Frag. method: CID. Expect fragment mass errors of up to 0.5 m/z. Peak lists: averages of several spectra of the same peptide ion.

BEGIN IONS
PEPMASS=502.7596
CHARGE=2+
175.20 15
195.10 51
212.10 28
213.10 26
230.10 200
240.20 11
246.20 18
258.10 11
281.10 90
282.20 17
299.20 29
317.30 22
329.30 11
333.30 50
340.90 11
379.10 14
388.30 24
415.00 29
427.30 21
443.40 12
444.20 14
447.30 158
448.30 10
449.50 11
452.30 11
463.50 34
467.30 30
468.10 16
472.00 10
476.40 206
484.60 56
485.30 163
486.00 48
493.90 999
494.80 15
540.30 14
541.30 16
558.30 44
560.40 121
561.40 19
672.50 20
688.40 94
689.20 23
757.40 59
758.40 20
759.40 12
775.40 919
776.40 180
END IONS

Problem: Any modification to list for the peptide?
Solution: No.

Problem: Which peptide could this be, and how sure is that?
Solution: TQSQINSAR
Confidence: 99%
Other possibilities: none in contention

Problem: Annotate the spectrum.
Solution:
212.10 b(2)-H2O
230.10 b(2)
281.10 y(5)++
299.20 b(3)-H2O
317.30 b(3)
333.30 y(3)
388.30 y(7)++
427.30 b(4)-H2O
447.30 y(4)
448.30 y(4) isotope
493.90 prec-H2O++
558.30 b(5)
560.40 y(5)
561.40 y(5) isotope
688.40 y(6)
757.40 y(7)-H2O
775.40 y(7)
776.40 y(7) isotope

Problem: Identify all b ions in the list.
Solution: b2, b3 and b5.

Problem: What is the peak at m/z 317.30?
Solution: m/z 317.30 is identified as b(3), representing the first 3 residues (TQS), charge 1+.

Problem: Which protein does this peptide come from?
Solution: Multiprotein-bridging factor 1 (mbf1, O94700), residues 25 to 33.